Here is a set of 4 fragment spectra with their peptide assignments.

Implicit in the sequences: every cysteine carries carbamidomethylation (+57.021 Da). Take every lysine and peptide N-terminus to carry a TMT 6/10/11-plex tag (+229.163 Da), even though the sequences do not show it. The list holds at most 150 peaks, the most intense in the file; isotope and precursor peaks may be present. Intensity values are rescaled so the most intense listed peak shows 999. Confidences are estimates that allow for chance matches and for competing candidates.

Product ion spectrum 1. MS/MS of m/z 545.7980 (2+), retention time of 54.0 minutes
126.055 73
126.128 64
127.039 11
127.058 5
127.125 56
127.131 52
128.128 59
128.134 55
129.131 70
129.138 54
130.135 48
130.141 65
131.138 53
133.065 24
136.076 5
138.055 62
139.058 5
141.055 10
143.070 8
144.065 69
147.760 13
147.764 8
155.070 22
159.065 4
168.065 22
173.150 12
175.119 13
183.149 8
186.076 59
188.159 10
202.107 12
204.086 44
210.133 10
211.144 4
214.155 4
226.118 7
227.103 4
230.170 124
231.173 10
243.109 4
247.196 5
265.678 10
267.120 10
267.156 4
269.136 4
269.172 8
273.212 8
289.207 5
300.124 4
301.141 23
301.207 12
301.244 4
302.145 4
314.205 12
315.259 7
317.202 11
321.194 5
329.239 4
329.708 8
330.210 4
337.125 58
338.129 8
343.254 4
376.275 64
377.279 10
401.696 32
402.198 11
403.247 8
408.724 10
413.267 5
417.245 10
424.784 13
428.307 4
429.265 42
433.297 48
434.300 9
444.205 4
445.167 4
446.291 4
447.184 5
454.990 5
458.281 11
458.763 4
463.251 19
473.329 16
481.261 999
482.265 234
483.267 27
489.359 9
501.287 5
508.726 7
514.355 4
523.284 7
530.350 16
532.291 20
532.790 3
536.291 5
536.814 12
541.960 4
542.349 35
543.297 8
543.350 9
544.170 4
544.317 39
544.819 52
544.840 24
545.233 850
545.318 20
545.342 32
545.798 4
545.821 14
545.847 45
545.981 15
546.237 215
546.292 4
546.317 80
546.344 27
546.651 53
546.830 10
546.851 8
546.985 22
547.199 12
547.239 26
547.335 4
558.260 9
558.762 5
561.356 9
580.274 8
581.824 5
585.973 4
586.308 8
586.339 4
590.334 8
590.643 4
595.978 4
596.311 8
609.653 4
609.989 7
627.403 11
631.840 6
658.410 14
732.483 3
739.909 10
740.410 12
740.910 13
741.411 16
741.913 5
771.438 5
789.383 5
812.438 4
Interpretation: AAVDLCGR
Confidence: probable, 90%
Mods: only the fixed ones
Molecular formula: C42[13C]4H80N13[15N]O14S
Mass error: +1.0 ppm
Explained intensity: 15%
Matched peaks:
y1 175.119
b1 301.207
b4 586.339
a1 273.212
precursor++ 545.798
cleaved tag 230.170
reporter 126.128
reporter 127.125
reporter 127.131
reporter 128.128
reporter 128.134
reporter 129.131
reporter 129.138
reporter 130.135
reporter 130.141
reporter 131.138
cleaved tag M+1 231.173

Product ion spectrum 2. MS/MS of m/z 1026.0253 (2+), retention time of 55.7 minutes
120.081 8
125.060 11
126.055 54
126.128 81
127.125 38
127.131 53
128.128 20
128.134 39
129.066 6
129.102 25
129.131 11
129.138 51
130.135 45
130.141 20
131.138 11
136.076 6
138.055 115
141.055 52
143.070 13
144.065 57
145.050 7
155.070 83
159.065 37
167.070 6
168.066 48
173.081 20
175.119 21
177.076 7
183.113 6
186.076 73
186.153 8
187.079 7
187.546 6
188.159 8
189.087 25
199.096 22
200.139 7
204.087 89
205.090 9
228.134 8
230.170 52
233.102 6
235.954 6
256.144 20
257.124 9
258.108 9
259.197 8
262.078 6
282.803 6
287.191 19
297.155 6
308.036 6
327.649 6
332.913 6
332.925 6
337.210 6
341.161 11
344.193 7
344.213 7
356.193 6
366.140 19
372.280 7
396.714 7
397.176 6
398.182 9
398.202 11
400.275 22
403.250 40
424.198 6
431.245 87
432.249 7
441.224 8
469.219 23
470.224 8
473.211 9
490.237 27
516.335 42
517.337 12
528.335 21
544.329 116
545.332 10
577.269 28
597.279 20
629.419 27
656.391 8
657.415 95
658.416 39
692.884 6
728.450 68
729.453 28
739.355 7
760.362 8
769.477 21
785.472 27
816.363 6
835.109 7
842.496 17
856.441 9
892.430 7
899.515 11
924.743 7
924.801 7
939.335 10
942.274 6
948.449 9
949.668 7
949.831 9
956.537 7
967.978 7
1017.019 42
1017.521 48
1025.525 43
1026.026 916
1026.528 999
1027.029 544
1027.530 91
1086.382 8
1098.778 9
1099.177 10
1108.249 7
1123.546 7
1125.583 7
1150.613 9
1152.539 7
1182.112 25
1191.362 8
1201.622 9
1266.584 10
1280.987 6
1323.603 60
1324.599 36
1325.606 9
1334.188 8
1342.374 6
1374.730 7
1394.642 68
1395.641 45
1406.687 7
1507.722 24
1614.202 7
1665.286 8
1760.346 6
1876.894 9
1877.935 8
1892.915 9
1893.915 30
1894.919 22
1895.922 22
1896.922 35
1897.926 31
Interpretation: GGSLLAGGGGFGGGSLSGGGGSR
Confidence: secure, 99%
Mods: only the fixed ones
Molecular formula: C82[13C]4H140N27[15N]O30
Mass error: -1.7 ppm
Explained intensity: 72%
Matched peaks:
y1 175.119
y6 490.237
y7 577.269
y12 948.449
y14 1152.539
y16 1266.584
y17 1323.603
y18 1394.642
y19 1507.722
b1 287.191
b2 344.213
b3 431.245
b4 544.329
b5 657.415
b6 728.450
b7 785.472
b8 842.496
b9 899.515
b10 956.537
y6-NH3 473.211
y9-NH3 760.362
a1 259.197
a3 403.250
a4 516.335
a5 629.419
precursor-H2O++ 1017.019
precursor++ 1026.026
immonium F 120.081
cleaved tag 230.170
reporter 126.128
reporter 127.125
reporter 127.131
reporter 128.128
reporter 128.134
reporter 129.131
reporter 129.138
reporter 130.135
reporter 130.141
reporter 131.138
b3 M+1 432.249
a4 M+1 517.337
b4 M+1 545.332
b5 M+1 658.416
b6 M+1 729.453
precursor-H2O++ M+1 1017.521
precursor++ M+1 1026.528
precursor++ M+2 1027.029
precursor++ M+3 1027.530
y17 M+1 1324.599
y17 M+2 1325.606
y18 M+1 1395.641

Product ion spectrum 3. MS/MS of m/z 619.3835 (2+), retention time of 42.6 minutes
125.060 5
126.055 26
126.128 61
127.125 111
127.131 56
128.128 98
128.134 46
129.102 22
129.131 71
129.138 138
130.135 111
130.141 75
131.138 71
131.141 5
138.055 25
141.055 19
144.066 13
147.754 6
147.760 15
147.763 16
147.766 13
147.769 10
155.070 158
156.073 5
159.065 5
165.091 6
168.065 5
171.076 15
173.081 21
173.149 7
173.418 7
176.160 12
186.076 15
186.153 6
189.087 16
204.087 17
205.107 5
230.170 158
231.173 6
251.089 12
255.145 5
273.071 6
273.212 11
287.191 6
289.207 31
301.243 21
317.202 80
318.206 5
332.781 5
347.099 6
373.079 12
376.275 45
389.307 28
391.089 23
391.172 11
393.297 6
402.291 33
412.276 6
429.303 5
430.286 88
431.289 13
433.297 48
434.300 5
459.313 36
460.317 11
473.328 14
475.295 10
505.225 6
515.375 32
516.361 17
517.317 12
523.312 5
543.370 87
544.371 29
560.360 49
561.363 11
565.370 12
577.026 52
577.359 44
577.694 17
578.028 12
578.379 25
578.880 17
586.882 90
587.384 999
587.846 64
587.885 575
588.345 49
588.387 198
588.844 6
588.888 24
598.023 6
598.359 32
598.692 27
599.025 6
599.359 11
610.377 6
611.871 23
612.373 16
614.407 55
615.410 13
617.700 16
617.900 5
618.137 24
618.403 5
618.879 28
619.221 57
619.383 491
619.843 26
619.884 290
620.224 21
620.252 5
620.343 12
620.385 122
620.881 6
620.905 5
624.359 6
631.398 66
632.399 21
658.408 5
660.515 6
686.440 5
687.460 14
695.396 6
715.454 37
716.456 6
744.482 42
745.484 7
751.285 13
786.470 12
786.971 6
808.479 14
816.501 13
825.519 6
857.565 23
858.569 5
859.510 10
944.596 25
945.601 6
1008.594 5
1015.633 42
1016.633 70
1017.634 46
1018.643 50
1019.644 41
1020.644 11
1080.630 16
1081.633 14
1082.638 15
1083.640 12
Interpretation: SLLATM[Oxidation]K
Confidence: secure, 98%
Mods: oxidation on M6
Molecular formula: C49[13C]8H102N10[15N]2O15S
Mass error: +0.6 ppm
Explained intensity: 69%
Matched peaks:
y1 376.275
y2 523.312
y3 624.359
y4 695.396
y5 808.479
b1 317.202
b2 430.286
b3 543.370
b4 614.407
b5 715.454
y2-CH4SO 459.313
y3-CH4SO 560.360
y4-CH4SO 631.398
y5-CH4SO 744.482
y6-CH4SO 857.565
b2-H2O 412.276
a1 289.207
a2 402.291
a3 515.375
a5 687.460
precursor-CH4SO++ 587.384
precursor-H2O++ 610.377
precursor++ 619.383
cleaved tag 230.170
reporter 126.128
reporter 127.125
reporter 127.131
reporter 128.128
reporter 128.134
reporter 129.131
reporter 129.138
reporter 130.135
reporter 130.141
reporter 131.138
reporter 131.141
cleaved tag M+1 231.173
b1 M+1 318.206
b2 M+1 431.289
y2-CH4SO M+1 460.317
b3 M+1 544.371
y3-CH4SO M+1 561.363
precursor-CH4SO++ M+1 587.885
precursor-CH4SO++ M+2 588.387
precursor-CH4SO++ M+3 588.888
b4 M+1 615.410
precursor++ M+1 619.884
y4-CH4SO M+1 632.399
b5 M+1 716.456
y5-CH4SO M+1 745.484
y6-CH4SO M+1 858.569

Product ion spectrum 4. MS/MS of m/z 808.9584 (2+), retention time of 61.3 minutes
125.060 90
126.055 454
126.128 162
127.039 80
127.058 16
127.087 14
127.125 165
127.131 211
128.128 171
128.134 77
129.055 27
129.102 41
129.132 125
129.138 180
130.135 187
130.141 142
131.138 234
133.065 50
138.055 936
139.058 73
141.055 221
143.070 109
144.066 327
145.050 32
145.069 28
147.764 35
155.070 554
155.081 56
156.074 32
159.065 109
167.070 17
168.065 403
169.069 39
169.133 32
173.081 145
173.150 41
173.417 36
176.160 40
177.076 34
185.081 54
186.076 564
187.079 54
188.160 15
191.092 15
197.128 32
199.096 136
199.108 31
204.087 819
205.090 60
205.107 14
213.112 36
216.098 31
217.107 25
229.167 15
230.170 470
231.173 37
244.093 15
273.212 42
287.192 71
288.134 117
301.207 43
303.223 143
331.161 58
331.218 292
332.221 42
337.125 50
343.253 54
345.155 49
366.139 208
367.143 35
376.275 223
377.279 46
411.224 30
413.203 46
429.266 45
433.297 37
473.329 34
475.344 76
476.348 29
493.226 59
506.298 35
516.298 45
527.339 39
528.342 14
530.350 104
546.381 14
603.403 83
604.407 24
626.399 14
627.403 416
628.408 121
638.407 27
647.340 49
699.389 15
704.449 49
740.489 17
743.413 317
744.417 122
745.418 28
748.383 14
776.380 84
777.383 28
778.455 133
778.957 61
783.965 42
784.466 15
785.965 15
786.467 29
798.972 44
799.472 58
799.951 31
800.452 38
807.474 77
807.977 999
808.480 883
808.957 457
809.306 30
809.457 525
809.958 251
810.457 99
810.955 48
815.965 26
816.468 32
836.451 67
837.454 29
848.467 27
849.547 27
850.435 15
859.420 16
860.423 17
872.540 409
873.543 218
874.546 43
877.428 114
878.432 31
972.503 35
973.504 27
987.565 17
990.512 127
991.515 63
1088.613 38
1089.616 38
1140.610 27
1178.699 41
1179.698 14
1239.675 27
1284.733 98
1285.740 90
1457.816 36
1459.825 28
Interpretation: AQSMETLPPGK
Confidence: probable, 90%
Mods: only the fixed ones
Molecular formula: C65[13C]8H123N15[15N]2O21S
Mass error: +0.8 ppm
Explained intensity: 31%
Matched peaks:
y1 376.275
y2 433.297
y3 530.350
y4 627.403
y5 740.489
b1 301.207
b2 429.266
b3 516.298
b4 647.340
b5 776.380
b6 877.428
b7 990.512
b6-H2O 859.420
b7-H2O 972.503
a1 273.212
a5 748.383
precursor-H2O++ 799.951
precursor-NH3++ 800.452
precursor++ 808.957
cleaved tag 230.170
reporter 126.128
reporter 127.125
reporter 127.131
reporter 128.128
reporter 128.134
reporter 129.132
reporter 129.138
reporter 130.135
reporter 130.141
reporter 131.138
cleaved tag M+1 231.173
y1 M+1 377.279
y4 M+1 628.408
b5 M+1 777.383
precursor++ M+1 809.457
precursor++ M+2 809.958
precursor++ M+3 810.457
b6-H2O M+1 860.423
b6 M+1 878.432
b7-H2O M+1 973.504
b7 M+1 991.515

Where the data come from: The origin of the sample is Homo sapiens. Enzymatic digestion was performed using trypsin.